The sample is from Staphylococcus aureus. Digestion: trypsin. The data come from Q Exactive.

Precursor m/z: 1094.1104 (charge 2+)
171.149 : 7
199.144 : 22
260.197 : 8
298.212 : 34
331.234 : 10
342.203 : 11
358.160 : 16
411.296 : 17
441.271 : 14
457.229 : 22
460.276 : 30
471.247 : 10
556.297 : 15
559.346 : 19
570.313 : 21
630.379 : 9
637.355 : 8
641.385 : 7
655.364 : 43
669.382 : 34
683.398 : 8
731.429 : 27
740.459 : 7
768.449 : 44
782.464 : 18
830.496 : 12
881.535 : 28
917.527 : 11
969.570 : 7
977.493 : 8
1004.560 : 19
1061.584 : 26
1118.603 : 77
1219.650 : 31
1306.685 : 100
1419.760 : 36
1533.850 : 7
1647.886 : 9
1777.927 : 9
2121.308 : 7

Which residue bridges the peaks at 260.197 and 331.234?
The residue mass of alanine (A) is 71.037, which matches the gap of 71.037.

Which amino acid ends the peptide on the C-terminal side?
K, that is, lysine.

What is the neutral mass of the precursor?
2186.206 Da, from (m/z − 1.00728) × 2.

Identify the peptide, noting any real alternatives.
VVVIEDLISTGGSSVTAVEALK, high, 99%

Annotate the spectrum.
- a2, 171.15
- b2, 199.14
- y2, 260.20
- b3, 298.21
- y3, 331.23
- internal-VIE, 342.20
- internal-IED, 358.16
- b4, 411.30
- internal-VVIE, 441.27
- internal-VIED, 457.23
- y4, 460.28
- internal-IEDL, 471.25
- y5, 559.35
- y6, 630.38
- b6-H2O, 637.36
- b6, 655.36
- y7, 731.43
- a7, 740.46
- b7, 768.45
- y8, 830.50
- b8, 881.54
- y9, 917.53
- y10, 1004.56
- y11, 1061.58
- y12, 1118.60
- y13, 1219.65
- y14, 1306.69
- y15, 1419.76
- y17, 1647.89